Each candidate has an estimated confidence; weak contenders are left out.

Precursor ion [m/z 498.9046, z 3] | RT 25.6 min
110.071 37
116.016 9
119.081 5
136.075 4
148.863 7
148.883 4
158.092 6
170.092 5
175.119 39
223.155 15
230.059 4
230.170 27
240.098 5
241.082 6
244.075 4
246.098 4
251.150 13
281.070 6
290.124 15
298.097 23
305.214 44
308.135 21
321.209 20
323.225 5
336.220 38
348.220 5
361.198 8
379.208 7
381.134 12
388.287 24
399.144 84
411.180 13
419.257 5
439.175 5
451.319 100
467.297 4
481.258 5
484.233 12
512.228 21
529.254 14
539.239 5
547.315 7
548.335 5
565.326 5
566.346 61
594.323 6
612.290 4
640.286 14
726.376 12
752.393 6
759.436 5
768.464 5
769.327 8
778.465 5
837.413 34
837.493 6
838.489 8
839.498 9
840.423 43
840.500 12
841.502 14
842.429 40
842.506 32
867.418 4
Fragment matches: 451.319: y1+ +K[TMTpro]; 566.346: y2+ +D; 726.376: y3+ +C[Carbamidomethyl]; 399.144: b3+ +TC[Carbamidomethyl]H; 512.228: b4+ +I; 640.286: b5+ +Q; 769.327: b6+ +E; 548.335: y2-H2O+; 837.413: y4-H2O+; 244.075: b2-H2O+; 381.134: b3-H2O+; 484.233: a4+; 612.290: a5+; 379.208: internal-HIQ; 411.180: internal-C[Carbamidomethyl]HI; 539.239: internal-C[Carbamidomethyl]HIQ; 110.071: immonium H; 305.214: intact tag
Interpretation: TC[Carbamidomethyl]HIQEC[Carbamidomethyl]DK[TMTpro] (confidence 0.99)
Modified residues: carbamidomethylation on C2, carbamidomethylation on C7 and a TMTpro tag on K9
Monoisotopic mass: 1493.6927 Da
Explained intensity: 46%
Precursor neutral mass: 1493.692 Da

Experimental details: Species of origin: Mus musculus. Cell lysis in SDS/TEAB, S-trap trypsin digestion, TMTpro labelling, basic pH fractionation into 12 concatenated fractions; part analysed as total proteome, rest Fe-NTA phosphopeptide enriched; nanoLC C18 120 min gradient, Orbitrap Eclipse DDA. The sample: material: chondrocytes; extract: total protein (unenriched); fraction: 04. Proteins were cut into peptides with trypsin.